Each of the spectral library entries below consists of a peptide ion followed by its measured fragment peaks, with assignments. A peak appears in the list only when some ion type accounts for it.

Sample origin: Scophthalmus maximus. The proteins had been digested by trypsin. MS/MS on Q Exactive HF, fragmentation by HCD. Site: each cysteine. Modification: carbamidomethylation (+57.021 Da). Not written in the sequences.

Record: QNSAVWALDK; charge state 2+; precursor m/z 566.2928
- 129.102 | 43 [y1-H2O]
- 130.087 | 16 [y1-NH3]
- 147.113 | 48 [y1]
- 159.092 | 8 [immonium W]
- 226.083 | 20 [b2-NH3]
- 243.108 | 12 [b2]
- 258.124 | 7 [int(WA)]
- 262.140 | 39 [y2]
- 313.117 | 19 [b3-NH3]
- 375.224 | 22 [y3]
- 384.152 | 27 [b4-NH3]
- 446.260 | 31 [y4]
- 482.236 | 10 [b5-H2O]
- 486.236 | 9 [int(WALD)]
- 500.248 | 9 [b5]
- 557.292 | 100 [prec-H2O²⁺]
- 632.339 | 82 [y5]
- 668.319 | 7 [b6-H2O]
- 731.409 | 41 [y6]
- 739.360 | 17 [b7-H2O]
- 802.449 | 24 [y7]
- 889.476 | 36 [y8]
- 1003.523 | 12 [y9]
Estimated confidence: firm